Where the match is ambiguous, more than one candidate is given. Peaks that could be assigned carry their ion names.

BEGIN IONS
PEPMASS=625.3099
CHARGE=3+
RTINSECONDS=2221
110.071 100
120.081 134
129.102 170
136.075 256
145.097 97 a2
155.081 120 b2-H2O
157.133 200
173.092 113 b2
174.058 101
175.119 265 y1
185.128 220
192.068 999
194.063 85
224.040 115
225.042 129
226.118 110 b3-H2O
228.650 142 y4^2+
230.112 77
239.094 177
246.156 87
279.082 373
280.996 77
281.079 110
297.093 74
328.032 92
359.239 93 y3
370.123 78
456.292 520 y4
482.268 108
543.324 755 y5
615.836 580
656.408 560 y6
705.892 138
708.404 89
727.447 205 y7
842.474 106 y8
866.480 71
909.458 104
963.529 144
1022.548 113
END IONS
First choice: ATASLEEESNDALSPAIR - probable
Modified residues: none
Formula: C77H128N22O32
Calculated mass: 1872.9065 Da
Error: +0.7 ppm
Cleavages seen: 8 of 17
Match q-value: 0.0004
Observed mass: 1872.908 Da

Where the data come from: The peptides come from proteins digested with trypsin. Run on Q Exactive HF.